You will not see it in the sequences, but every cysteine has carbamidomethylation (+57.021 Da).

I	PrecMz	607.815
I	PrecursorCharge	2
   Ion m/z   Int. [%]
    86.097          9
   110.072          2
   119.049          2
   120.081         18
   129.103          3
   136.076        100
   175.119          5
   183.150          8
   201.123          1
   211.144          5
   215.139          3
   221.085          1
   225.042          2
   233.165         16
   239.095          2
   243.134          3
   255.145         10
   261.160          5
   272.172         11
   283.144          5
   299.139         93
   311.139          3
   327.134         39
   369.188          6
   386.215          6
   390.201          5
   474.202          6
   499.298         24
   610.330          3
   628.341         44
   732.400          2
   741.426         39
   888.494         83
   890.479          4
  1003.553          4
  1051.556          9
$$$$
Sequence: YYFIEINPR, probability 99%
Matched intensity: 94%; Bonds covered: 8 of 8; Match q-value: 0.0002; Residues whose order the peaks leave open: none
Ions assigned: 86.097 is Imm-L/I, 120.081 is Imm-F, 136.076 is Imm-Y, 175.119 is y1, 215.139 is int. IE-CO, 233.165 is int. FI-CO, 243.134 is int. IE, 255.145 is y2-NH3, 261.160 is int. FI, 272.172 is y2, 283.144 is int. YF-CO, 299.139 is a2, 311.139 is int. YF, 327.134 is b2, 369.188 is y3-NH3, 386.215 is y3, 390.201 is int. FIE, 474.202 is b3, 499.298 is y4, 610.330 is y5-H2O, 628.341 is y5, 741.426 is y6, 888.494 is y7, 1051.556 is y8

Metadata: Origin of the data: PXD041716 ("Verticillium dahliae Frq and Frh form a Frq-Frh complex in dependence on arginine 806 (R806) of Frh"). The sample analysed here came from Verticillium dahliae JR2. Sample details: strain: JR2; material: mycelium; medium: simulated xylem medium; time: 2 days; extract: GFP pull-down eluate. The enzyme used for digestion was trypsin. Acquisition was done on Q Exactive HF. Fragments with a clear isotope pattern were recalculated as singly charged ions.